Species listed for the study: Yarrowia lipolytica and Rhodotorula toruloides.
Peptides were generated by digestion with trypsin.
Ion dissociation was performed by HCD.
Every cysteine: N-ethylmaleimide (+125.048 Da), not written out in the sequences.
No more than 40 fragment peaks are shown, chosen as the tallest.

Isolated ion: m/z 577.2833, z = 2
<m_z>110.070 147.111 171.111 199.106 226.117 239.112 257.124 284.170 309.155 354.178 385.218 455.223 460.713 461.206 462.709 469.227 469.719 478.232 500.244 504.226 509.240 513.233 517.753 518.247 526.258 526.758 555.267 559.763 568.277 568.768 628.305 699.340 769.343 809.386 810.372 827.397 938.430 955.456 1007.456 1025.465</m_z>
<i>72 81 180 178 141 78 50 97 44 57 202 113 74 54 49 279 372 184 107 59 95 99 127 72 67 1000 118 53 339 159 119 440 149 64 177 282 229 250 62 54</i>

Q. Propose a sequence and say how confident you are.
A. TPQQAQDTHK (0.99)

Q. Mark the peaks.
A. 526.758: y9++, 699.340: y6, 469.719: y8-NH3++, 568.277: precursor-H2O++, 827.397: y7, 469.227: y8-H2O++, 955.456: y8, 938.430: y8-NH3, 385.218: y3, 478.232: y8++, 171.111: a2, 199.106: b2, 810.372: y7-NH3, 568.768: precursor-NH3++, 769.343: b7, 226.117: internal PQ, 517.753: y9-H2O++, 628.305: y5, 455.223: b4, 500.244: y4, 284.170: y2, 147.111: y1, 239.112: internal TH, 110.070: immonium H, 518.247: y9-NH3++, 526.258: b5, 809.386: y7-H2O, 1007.456: b9, 504.226: b9++, 354.178: internal PQQ, 257.124: internal QQ, 309.155: b3-H2O

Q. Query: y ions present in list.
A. y1, y2, y3, y4, y5, y6, y7, y8 and y9.